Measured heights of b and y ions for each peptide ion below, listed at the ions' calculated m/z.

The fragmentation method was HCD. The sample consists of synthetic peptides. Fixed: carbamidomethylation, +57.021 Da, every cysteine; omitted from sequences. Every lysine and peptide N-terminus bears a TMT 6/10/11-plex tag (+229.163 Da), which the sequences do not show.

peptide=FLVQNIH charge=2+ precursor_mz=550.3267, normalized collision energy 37
156.08 | 100.00 (y1+)
269.16 | 9.00 (y2+)
377.24 | 14.00 (b1+)
383.20 | 2.00 (y3+)
490.32 | 36.01 (b2+)
589.39 | 42.99 (b3+)
717.45 | 37.01 (b4+)
831.49 | 54.00 (b5+)
944.58 | 7.00 (b6+)

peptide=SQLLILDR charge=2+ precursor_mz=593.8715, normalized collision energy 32
175.12 | 100.00 (y1+)
317.20 | 7.69 (b1+)
445.26 | 7.69 (b2+)
558.34 | 23.07 (b3+)
671.43 | 46.14 (b4+)
742.48 | 7.69 (y6+)
784.51 | 38.45 (b5+)
870.54 | 7.69 (y7+)
897.60 | 15.38 (b6+)
1012.62 | 69.24 (b7+)

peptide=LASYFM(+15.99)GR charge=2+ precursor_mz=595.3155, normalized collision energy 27
175.12 | 43.99 (y1+)
232.14 | 15.00 (y2+)
343.25 | 100.00 (b1+)
414.29 | 36.01 (b2+)
501.32 | 21.00 (b3+)
526.24 | 4.00 (y4+)
664.39 | 29.00 (b4+)
689.31 | 4.00 (y5+)
776.34 | 14.00 (y6+)
811.46 | 33.01 (b5+)
847.38 | 34.01 (y7+)
958.49 | 18.99 (b6+)
1015.51 | 10.00 (b7+)